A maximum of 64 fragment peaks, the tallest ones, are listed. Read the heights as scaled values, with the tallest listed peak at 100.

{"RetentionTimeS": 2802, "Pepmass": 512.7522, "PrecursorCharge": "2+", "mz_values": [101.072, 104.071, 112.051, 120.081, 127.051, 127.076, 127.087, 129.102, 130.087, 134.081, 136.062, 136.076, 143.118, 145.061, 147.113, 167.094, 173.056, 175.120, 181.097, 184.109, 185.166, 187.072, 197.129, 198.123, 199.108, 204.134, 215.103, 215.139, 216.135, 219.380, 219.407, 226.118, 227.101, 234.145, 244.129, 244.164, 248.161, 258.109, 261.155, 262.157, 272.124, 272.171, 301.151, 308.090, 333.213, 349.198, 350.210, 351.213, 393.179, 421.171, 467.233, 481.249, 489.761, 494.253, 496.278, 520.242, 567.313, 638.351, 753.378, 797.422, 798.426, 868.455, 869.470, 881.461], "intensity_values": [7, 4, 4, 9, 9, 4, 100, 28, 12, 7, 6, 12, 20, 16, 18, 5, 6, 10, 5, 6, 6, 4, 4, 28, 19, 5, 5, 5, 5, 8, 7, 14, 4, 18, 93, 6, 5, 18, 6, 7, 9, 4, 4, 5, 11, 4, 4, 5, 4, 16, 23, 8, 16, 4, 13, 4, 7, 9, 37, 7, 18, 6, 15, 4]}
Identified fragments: 147.113 (y1), 234.145 (y2), 333.213 (y3), 496.278 (y4), 567.313 (y5), 638.351 (y6), 753.378 (y7), 173.056 (b1), 272.124 (b2), 129.102 (y1-18), 130.087 (y1-17), 216.135 (y2-18), 145.061 (a1), 244.129 (a2), 258.109 (internal-DAA), 421.171 (internal-DAAY), 136.076 (immonium Y)
Top hit: (+57.02)-DVDAAYVSK (prob. 60%) / D(+57.02)VDAAYVSK (prob. 25%)
The doubt is over which residue is modified.
Protein match: Keratin, type II cytoskeletal 1b (KRT77, Q7Z794); Residues: 274-282; Species: Homo sapiens; Observed mass: 1023.490 Da

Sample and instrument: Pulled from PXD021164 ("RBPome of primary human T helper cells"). Sample from Homo sapiens. Conditions of this sample: material: CD4+ T helper cells (TH0 culture); treatment: UV crosslinking; extract: oligo-dT RNA interactome capture eluate, RNase treated. Peptides were generated by digestion with trypsin. Fragmentation: HCD; instrument: Q Exactive HF.